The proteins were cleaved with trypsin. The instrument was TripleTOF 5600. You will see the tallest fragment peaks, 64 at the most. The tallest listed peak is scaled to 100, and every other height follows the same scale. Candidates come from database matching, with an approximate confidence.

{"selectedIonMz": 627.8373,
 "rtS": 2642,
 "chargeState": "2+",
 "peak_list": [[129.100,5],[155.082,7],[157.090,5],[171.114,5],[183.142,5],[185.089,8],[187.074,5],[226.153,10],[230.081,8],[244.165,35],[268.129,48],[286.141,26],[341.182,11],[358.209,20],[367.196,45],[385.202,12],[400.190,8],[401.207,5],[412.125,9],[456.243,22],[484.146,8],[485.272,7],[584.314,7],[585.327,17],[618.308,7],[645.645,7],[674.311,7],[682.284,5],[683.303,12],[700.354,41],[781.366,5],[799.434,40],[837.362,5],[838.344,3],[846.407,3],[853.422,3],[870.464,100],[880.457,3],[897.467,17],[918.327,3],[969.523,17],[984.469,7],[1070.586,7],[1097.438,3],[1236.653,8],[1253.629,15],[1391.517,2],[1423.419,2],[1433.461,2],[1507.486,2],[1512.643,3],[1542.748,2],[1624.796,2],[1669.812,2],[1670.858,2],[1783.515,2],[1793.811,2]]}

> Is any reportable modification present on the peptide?
Yes. The peptide carries the following: acetylation on the N-terminus.

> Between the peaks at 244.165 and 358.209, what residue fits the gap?
The step is 114.044; asparagine (N) has residue mass 114.043 and matches it.

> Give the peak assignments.
244.165 -> y2+ +PK | 358.209 -> y3+ +N | 585.327 -> y5+ +NL | 700.354 -> y6+ +D | 799.434 -> y7+ +V | 870.464 -> y8+ +A | 969.523 -> y9+ +V | 485.272 -> y9++ | 1070.586 -> y10+ +T | 185.089 -> b2+ +[+42.0106]-AA | 286.141 -> b3+ +T | 385.202 -> b4+ +V | 456.243 -> b5+ +A | 897.467 -> b9+ | 226.153 -> y2-H2O+ | 341.182 -> y3-NH3+ | 268.129 -> b3-H2O+ | 367.196 -> b4-H2O+ | 880.457 -> b9-NH3+ | 171.114 -> int VA

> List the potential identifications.
[+42.0106]-AATVAVDNLNPK
How sure: high
Runners-up: -

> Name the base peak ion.
The identity of the m/z 870.464 peak is y8+: the last 8 residues (AVDNLNPK), charge 1+.